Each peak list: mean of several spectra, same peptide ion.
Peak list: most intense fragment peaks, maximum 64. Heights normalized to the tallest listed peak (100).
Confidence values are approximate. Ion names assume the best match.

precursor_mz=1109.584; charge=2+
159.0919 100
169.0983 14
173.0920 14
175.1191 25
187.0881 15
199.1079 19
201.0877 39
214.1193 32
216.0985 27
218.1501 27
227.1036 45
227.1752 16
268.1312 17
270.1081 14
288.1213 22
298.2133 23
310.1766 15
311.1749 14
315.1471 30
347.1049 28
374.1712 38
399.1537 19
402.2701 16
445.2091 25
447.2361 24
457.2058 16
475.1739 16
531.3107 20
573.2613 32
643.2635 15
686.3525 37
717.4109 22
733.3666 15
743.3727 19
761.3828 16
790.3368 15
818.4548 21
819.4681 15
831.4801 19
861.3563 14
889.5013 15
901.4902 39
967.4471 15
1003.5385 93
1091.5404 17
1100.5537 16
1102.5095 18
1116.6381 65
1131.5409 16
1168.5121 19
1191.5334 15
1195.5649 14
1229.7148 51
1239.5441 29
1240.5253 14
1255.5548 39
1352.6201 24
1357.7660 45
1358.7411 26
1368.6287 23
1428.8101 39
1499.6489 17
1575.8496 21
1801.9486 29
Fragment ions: {"218.1501": "y2", "402.2701": "y4", "531.3107": "y5", "717.4109": "y7", "818.4548": "y8", "889.5013": "y9", "1003.5385": "y10", "1116.6381": "y11", "1229.7148": "y12", "1358.7411": "y13", "1801.9486": "y17", "901.4902": "y17^2", "201.0877": "b2", "288.1213": "b3", "1102.5095": "b10", "270.1081": "b3-18", "399.1537": "b4-18", "173.0920": "a2", "1100.5537": "precursor-18^2", "374.1712": "internal NATS", "819.4681": "y8 13C"}
Sequences that fit: {"AESEPKFAQ(+0.98)LLNATSVEAIAK": 0.99}
Modified residues: deamidation on Q9
Calculated mass: 2217.1529 Da
Intensity explained: 38%
Cleavages seen: 13 of 20

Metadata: The sample analysed here came from Escherichia coli. Which fragmentation method? HCD.